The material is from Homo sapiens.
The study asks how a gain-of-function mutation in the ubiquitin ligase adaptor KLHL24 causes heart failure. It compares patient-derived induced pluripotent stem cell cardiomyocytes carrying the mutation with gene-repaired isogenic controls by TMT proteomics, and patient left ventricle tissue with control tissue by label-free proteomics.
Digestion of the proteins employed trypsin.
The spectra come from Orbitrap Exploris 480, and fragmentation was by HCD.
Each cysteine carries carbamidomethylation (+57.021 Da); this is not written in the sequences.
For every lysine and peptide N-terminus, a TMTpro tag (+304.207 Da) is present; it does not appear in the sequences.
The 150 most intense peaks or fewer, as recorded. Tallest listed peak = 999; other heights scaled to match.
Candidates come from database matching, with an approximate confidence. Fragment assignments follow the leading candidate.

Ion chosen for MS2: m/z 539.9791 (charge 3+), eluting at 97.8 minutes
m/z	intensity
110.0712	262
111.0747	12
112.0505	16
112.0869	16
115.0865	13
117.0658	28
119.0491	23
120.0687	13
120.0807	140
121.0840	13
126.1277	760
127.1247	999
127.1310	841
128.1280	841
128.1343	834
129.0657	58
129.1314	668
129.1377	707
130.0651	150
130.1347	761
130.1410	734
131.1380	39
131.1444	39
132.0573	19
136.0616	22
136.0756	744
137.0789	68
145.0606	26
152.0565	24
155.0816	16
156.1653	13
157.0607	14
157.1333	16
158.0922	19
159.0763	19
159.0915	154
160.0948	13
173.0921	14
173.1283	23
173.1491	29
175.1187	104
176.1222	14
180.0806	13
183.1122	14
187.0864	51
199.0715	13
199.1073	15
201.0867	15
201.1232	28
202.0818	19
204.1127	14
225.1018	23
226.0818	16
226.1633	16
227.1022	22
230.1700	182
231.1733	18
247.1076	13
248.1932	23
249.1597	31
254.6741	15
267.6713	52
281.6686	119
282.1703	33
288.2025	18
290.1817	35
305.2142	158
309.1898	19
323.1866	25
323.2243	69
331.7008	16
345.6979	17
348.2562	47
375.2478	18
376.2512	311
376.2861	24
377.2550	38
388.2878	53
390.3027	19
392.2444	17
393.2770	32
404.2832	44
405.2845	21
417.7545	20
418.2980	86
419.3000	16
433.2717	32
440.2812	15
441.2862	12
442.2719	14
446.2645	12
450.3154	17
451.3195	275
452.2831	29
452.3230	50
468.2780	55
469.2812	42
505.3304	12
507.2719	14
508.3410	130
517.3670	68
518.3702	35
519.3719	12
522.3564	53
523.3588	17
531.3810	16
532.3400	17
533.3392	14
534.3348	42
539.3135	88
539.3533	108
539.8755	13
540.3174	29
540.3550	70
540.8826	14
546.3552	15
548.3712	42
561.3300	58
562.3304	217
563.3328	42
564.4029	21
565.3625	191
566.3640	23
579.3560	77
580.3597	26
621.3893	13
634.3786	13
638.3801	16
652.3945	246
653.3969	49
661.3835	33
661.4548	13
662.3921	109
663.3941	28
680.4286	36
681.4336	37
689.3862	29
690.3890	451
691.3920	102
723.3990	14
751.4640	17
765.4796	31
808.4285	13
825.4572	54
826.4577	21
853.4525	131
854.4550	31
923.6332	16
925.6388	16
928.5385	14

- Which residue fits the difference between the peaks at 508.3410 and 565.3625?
  A residue mass of 57.0215, that of glycine (G), matches the observed gap of 57.0215.

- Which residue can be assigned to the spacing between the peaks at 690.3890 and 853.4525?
  The interval measures 163.0635 and matches tyrosine (Y), residue mass 163.0633.

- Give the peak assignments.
  127.1247 reporter, 127.1310 reporter, 128.1280 reporter, 128.1343 reporter, 130.1347 reporter, 126.1277 reporter, 136.0756 Imm-Y, 130.1410 reporter, 129.1377 reporter, 129.1314 reporter, 690.3890 b3, 376.2512 b1, 451.3195 y1, 652.3945 y4, 562.3304 b2, 565.3625 y3, 305.2142 intact tag, 159.0915 Imm-W, 853.4525 b4, 508.3410 y2, 662.3921 a3, 691.3920 b3 isotope, 137.0789 Imm-Y isotope, 825.4572 a4, 452.3230 y1 isotope, 653.3969 y4 isotope, 348.2562 a1, 563.3328 b2 isotope, 534.3348 a2, 131.1380 reporter, 131.1444 reporter, 377.2550 b1 isotope, 765.4796 y5, 854.4550 b4 isotope, 201.1232 internal LS, 663.3941 a3 isotope, 117.0658 internal SG-CO, 145.0606 internal SG, 173.1283 internal LS-CO, 566.3640 y3 isotope, 826.4577 a4 isotope, 202.0818 internal SGG, 226.1633 y1^2, 254.6741 y2^2, 183.1122 internal LS-H2O, 928.5385 y6, 634.3786 y4-H2O, 160.0948 Imm-W isotope

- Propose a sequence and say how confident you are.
  AWQYLSGGK
Chance of being right: 99%